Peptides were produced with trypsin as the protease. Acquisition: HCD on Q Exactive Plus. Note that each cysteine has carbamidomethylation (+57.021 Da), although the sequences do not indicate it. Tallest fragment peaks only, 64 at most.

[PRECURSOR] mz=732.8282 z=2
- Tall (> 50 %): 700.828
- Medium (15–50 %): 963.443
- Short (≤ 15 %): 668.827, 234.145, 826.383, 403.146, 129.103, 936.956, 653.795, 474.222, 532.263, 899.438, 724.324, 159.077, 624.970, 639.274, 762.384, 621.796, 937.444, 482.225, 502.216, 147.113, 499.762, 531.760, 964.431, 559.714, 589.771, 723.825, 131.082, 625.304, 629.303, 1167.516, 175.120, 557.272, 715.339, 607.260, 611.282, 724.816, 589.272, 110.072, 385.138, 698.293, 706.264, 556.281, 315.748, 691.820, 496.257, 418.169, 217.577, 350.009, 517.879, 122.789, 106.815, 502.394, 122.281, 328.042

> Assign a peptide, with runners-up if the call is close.
SAEDVHGM[Oxidation]M[Oxidation]QLSK
ID confidence: 99%

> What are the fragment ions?
mz,ion
147.113,y1
234.145,y2
826.383,y7
963.443,y8
482.225,y8(2+)
531.760,y9(2+)
589.272,y10(2+)
653.795,y11(2+)
159.077,b2
403.146,b4
502.216,b5
639.274,b6
559.714,b10(2+)
129.103,y1-18
762.384,y7-64
899.438,y8-64
499.762,y9-64(2+)
557.272,y10-64(2+)
621.796,y11-64(2+)
385.138,b4-18
1167.516,b11-64
607.260,b11-18(2+)
131.082,a2
474.222,a5
611.282,a6
700.828,p-64(2+)
723.825,p-18(2+)
724.324,p-17(2+)
110.072,immonium H

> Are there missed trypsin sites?
No missed sites.